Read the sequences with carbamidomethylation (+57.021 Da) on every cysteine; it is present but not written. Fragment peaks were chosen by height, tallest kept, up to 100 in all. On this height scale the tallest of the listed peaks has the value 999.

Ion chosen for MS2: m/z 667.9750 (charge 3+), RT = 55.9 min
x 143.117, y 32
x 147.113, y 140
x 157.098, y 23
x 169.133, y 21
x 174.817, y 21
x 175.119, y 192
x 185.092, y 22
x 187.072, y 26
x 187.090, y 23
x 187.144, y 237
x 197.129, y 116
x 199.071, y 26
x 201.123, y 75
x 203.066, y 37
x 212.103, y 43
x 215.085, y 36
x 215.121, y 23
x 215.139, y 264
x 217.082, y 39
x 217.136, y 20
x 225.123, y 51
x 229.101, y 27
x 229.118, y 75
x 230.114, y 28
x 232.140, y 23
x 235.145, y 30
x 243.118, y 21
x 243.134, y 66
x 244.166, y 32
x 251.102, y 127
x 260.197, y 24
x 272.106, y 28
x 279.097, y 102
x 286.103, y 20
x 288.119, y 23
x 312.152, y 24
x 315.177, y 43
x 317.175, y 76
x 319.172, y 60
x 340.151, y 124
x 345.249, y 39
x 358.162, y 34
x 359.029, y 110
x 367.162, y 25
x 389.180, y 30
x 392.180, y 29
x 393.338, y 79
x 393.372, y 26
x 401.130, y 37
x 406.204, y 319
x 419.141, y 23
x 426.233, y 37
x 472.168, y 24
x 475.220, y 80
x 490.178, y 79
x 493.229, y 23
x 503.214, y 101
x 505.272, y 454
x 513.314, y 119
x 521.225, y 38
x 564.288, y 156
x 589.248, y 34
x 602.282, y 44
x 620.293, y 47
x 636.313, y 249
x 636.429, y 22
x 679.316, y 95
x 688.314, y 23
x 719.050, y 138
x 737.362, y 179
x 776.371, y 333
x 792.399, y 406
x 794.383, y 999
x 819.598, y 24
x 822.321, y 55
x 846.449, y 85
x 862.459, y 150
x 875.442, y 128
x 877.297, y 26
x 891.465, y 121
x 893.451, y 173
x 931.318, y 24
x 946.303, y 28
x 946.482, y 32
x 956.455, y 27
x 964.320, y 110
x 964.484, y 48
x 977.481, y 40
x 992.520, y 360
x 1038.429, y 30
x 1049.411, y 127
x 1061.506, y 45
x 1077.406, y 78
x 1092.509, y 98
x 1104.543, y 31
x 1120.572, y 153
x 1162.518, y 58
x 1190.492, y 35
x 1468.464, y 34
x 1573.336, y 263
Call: EIDYVSDTDAVGTMVSSGR, probability 99%
Calculated mass: 2000.8997 Da
Error: +1.7 ppm
Bonds covered: 14 of 18
Source protein: Transforming growth factor-beta-induced protein ig-h3 (A0A3Q0KT37)
Position in protein: 141-159
Ions assigned: int(VG) (157.098) | y1 (175.119) | int(DA) (187.072) | int(DT-H2O) (199.071) | int(ID-CO) (201.123) | int(SD) (203.066) | a2 (215.139) | int(DT) (217.082) | b2-H2O (225.123) | int(ID) (229.118) | y2 (232.140) | b2 (243.134) | int(DY-CO) (251.102) | int(DY) (279.097) | int(TDA) (288.119) | y3 (319.172) | b3-H2O (340.151) | b3 (358.162) | y4-NH3 (389.180) | int(IDY) (392.180) | y4 (406.204) | int(SDTD) (419.141) | a4 (493.229) | b4-H2O (503.214) | y5 (505.272) | b4 (521.225) | b5-H2O (602.282) | b5 (620.293) | y6 (636.313) | y7 (737.362) | y8-H2O (776.371) | y8 (794.383) | y9-H2O (875.442) | y9 (893.451) | y10-H2O (946.482) | y10 (964.484) | b9 (1038.429) | y11-H2O (1061.506)

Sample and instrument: organism=Schistosoma mansoni. Experimental condition: material: esophageal fragment; time: adult, 45 days after mouse infection. Digested with trypsin.